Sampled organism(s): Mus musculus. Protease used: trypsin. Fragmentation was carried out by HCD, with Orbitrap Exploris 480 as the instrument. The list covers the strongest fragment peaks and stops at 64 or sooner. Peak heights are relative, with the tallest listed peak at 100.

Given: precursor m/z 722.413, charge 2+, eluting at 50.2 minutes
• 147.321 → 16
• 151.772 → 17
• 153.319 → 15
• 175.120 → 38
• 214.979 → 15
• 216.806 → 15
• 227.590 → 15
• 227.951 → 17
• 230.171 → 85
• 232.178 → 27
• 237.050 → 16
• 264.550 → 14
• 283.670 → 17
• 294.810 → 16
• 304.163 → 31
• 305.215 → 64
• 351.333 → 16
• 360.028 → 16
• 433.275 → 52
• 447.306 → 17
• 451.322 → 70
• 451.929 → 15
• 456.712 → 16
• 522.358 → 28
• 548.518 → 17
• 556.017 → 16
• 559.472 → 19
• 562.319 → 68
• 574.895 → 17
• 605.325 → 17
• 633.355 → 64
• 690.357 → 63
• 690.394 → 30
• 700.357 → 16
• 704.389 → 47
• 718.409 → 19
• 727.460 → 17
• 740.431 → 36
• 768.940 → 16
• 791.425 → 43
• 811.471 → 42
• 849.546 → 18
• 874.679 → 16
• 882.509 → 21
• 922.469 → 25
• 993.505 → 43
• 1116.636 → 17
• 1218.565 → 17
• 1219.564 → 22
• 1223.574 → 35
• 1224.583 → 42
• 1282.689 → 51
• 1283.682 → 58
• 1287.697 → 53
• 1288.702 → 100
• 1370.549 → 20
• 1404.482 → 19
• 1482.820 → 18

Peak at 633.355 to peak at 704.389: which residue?
gap=71.034; residue=alanine (A); residue mass=71.037

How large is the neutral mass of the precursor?
Subtract 1.00728 from the m/z and multiply the result by 2: 1442.811 Da.

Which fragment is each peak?
- y1 +K[TMTpro], 451.322
- y2 +A, 522.358
- y4 +SM, 740.431
- y5 +A, 811.471
- y6 +A, 882.509
- b1 +[TMTpro]-Q, 433.275
- b2 +E, 562.319
- b3 +A, 633.355
- b4 +A, 704.389
- b5 +S, 791.425
- b6 +M, 922.469
- b7 +A, 993.505
- tag ion, 305.215

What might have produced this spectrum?
[TMTpro]-QEAASMAK[TMTpro] - secure, 99%

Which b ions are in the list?
b1, b2, b3, b4, b5, b6 and b7.